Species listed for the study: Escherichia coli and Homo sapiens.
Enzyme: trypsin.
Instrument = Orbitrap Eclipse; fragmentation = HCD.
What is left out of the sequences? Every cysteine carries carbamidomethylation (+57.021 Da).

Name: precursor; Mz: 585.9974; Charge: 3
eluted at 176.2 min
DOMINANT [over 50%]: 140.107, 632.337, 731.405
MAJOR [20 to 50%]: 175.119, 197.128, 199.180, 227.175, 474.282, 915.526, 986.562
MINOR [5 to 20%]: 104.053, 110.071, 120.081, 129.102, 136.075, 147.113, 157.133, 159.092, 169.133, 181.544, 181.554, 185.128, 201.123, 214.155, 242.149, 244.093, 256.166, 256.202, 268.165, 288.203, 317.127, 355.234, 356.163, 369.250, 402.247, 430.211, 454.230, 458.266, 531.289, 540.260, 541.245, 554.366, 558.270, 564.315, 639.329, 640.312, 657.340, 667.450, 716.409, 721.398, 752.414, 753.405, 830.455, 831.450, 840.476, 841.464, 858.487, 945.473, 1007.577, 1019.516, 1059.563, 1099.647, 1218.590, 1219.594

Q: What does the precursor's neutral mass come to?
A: Result 1754.970 Da; calc: (m/z − 1.00728) × 3.

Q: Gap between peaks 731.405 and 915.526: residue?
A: The gap equals 184.121 and corresponds to lysine (K) with propionylation, which has a residue mass of 184.121.

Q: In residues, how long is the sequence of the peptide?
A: 15 residues long.

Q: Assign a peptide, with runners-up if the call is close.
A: QLMGQVLAK[Propionyl]VTENLR - probable

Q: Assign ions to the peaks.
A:
m/z 632.337: y5
m/z 731.405: y6
m/z 986.562: y8
m/z 915.526: y7
m/z 175.119: y1
m/z 640.312: b6-NH3
m/z 288.203: y2
m/z 558.270: b5
m/z 531.289: y4
m/z 657.340: b6
m/z 639.329: b6-H2O
m/z 256.166: internal-AK[Propionyl]
m/z 841.464: b8
m/z 242.149: b2
m/z 317.127: internal-MGQ
m/z 402.247: y3
m/z 541.245: b5-NH3
m/z 214.155: a2
m/z 540.260: b5-H2O
m/z 458.266: y7²⁺
m/z 104.053: imm(M)
m/z 356.163: b3-NH3
m/z 430.211: b4
m/z 157.133: internal-LA-CO
m/z 1099.647: y9
m/z 201.123: internal-VT
m/z 244.093: internal-EN
m/z 369.250: internal-LAK[Propionyl]
m/z 752.414: b7-H2O
m/z 1007.577: b9-H2O
m/z 185.128: internal-LA
m/z 355.234: internal-AK[Propionyl]V

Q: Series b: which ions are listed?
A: b2, b4, b5, b6 and b8.